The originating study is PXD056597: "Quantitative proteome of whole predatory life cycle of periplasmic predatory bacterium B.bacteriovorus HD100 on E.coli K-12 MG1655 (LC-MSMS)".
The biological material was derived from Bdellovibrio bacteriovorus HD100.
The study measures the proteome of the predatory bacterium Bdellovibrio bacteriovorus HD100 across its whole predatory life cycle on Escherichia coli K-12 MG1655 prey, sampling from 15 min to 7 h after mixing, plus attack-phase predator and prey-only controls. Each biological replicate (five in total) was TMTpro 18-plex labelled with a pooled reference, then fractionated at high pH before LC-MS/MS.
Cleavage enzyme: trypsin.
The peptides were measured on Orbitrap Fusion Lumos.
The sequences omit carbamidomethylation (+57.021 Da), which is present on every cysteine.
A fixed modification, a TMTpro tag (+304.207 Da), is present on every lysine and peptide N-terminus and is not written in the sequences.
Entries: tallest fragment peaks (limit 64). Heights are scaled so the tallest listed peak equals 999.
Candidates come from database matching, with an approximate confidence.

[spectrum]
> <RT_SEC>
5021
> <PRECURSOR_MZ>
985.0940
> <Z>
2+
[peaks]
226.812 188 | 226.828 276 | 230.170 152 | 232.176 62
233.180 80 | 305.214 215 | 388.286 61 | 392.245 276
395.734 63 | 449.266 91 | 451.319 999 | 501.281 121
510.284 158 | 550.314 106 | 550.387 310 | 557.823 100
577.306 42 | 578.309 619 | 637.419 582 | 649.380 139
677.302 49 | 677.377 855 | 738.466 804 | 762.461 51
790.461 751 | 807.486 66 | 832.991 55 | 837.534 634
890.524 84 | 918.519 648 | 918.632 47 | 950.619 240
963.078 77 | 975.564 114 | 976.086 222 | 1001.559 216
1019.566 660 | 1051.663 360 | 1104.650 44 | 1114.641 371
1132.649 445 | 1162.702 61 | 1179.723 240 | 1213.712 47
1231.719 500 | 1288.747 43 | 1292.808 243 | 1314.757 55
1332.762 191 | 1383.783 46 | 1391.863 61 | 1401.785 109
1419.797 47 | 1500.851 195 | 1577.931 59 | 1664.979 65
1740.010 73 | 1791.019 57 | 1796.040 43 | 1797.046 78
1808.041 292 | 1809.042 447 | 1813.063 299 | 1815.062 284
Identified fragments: y1 451.32, y2 550.39, y3 637.42, y4 738.47, y5 837.53, y6 950.62, y7 1051.66, y8 1179.72, y9 1292.81, y10 1391.86, y12 1577.93, b1 392.25, b2 449.27, b3 578.31, b4 677.38, b5 790.46, b6 918.52, b7 1019.57, b8 1132.65, b9 1231.72, b10 1332.76, b11 1419.80, y8-NH3 1162.70, b7-H2O 1001.56, b8-H2O 1114.64, b9-H2O 1213.71, b10-H2O 1314.76, b11-H2O 1401.79, b12-H2O 1500.85, a3 550.31, a4 649.38, a5 762.46, a6 890.52, a8 1104.65, parent-H2O²⁺ 976.09, cleaved tag 305.21
Possible sequences:
1) SGEVLQTIVTSVK [very high]
Calculated monoisotopic mass: 1968.1752 Da
Precursor error: -0.9 ppm
Explained intensity: 77%
Order taken from the database: none